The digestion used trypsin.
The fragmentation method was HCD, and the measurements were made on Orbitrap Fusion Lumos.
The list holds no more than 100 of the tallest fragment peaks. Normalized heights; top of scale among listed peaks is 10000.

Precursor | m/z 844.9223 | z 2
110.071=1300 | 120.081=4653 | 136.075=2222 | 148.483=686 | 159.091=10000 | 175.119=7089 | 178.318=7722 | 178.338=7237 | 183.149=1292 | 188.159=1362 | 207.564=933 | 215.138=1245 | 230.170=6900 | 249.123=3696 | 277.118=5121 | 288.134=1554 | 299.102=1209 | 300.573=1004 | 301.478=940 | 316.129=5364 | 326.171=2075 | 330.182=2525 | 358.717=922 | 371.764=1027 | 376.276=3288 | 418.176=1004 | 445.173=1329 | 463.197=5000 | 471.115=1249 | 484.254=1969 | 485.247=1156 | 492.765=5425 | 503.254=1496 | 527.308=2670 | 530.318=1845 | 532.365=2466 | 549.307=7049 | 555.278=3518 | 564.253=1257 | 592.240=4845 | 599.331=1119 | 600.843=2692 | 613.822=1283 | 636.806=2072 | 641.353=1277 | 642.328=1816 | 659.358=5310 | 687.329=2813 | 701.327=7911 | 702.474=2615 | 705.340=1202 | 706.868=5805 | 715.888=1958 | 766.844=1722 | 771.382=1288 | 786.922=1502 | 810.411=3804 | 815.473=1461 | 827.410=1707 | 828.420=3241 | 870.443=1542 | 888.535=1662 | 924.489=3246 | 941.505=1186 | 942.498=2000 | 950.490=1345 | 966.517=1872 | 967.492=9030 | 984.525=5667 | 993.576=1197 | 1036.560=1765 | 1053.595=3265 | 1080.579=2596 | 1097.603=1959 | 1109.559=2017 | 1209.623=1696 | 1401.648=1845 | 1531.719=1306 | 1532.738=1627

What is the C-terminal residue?
Arginine [R].

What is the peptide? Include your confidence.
{"FEWELPLDEAQRR": 0.99}

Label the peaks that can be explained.
immonium F 120.081, immonium W 159.091, y1 175.119, a2 249.123, b2 277.118, int. EW-CO 288.134, int. EW 316.129, int. PLD 326.171, int. EWE 445.173, b3 463.197, y8-NH3(2+) 484.254, int. EAQR 485.247, y8(2+) 492.765, y4 530.318, y9(2+) 549.307, b4 592.240, y10(2+) 613.822, y5-H2O 641.353, y5-NH3 642.328, y5 659.358, y11(2+) 706.868, y12(2+) 771.382, y7-NH3 870.443, y8-H2O 966.517, y8-NH3 967.492, y8 984.525, y9-NH3 1080.579, y9 1097.603, y10-NH3 1209.623